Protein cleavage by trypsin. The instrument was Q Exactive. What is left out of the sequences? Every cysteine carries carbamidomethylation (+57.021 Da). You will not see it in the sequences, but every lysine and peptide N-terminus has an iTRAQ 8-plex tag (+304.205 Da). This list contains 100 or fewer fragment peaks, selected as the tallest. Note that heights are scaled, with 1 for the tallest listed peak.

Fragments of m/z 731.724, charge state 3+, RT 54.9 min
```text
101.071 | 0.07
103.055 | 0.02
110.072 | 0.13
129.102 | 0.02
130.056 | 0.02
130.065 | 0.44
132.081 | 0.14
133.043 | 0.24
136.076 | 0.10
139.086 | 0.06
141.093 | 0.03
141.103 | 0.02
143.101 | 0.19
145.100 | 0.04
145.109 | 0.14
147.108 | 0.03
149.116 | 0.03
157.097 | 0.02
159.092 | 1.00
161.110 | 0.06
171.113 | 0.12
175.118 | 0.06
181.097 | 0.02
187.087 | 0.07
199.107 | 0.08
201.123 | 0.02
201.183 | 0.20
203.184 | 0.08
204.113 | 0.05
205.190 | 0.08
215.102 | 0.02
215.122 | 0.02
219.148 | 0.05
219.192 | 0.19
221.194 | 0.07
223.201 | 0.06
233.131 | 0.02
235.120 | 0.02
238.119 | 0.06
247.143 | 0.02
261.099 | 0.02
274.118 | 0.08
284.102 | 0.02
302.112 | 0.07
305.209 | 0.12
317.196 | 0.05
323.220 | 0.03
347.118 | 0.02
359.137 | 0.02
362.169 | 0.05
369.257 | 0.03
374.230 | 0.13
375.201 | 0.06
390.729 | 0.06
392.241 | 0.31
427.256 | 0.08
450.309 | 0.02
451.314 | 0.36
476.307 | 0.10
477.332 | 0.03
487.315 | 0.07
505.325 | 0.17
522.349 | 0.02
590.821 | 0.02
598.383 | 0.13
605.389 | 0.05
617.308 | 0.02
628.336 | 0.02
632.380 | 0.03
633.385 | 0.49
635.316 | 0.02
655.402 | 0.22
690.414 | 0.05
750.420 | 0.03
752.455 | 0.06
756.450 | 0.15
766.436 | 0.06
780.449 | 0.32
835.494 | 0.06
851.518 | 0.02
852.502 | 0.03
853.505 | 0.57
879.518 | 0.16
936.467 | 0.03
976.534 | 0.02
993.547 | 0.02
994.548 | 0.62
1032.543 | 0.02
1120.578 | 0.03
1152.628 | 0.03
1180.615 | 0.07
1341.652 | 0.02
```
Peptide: SIQFVDWCPTGFK - secure, 99%
Modified residues: only the fixed ones | Matched intensity: 64% | Cleavages seen: 12 of 12 | Neutral mass: 2192.150 Da
Annotation: y1 451.314; y2 598.383; y3 655.402; y4 756.450; y5 853.505; y5(2+) 427.256; b1 392.241; b2 505.325; b3 633.385; b4 780.449; b5 879.518; b6 994.548; b7 1180.615; y5-H2O 835.494; b2-H2O 487.315; b6-H2O 976.534; a2 477.332; a3 605.389; a4 752.455; a5 851.518; a7 1152.628; internal PT-CO 171.113; internal PT-H2O 181.097; internal PT 199.107; internal VD 215.102; internal FV-CO 219.148; internal FV 247.143; internal DW-CO 274.118; internal DW 302.112; internal WC 347.118; internal CPT 359.137; internal FVD 362.169; internal QFV 375.201; imm(Q) 101.071; imm(C(cam)) 133.043; imm(W) 159.092; whole tag 305.209